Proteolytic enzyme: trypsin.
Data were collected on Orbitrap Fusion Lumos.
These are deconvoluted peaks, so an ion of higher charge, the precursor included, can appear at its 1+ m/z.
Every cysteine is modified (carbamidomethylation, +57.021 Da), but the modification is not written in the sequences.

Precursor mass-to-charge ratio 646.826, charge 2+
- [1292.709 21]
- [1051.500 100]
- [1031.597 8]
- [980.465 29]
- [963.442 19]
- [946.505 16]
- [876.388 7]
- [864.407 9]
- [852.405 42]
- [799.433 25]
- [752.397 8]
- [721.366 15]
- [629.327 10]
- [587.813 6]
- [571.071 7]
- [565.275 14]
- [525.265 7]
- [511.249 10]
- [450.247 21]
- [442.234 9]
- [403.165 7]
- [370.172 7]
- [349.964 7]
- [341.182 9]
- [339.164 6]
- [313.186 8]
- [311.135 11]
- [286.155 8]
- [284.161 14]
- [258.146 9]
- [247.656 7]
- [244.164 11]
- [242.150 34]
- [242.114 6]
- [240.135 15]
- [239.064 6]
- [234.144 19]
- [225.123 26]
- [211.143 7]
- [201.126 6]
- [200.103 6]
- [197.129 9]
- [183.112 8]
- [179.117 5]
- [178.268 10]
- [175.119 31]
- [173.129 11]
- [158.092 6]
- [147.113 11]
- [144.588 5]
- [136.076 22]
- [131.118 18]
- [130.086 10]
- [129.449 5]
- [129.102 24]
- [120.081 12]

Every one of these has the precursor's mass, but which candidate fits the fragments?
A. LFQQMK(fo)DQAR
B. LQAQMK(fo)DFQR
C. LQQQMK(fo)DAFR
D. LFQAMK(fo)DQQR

Answer: B, LQAQMK(fo)DFQR. Series b and y, matched ions: 1 for A, 9 for B, 3 for C and 1 for D.

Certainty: very likely, 90%
Annotation: y8 at 1051.500 | y6 at 852.405 | b2 at 242.150 | y1 at 175.119 | y7 at 980.465 | b2-NH3 at 225.123 | y3 at 450.247 | y7-NH3 at 963.442 | y5 at 721.366 | y4 at 565.275 | immonium F at 120.081 | y2-NH3 at 286.155 | b3 at 313.186 | internal-MK(fo)D at 403.165 | internal-QA at 200.103 | y1-NH3 at 158.092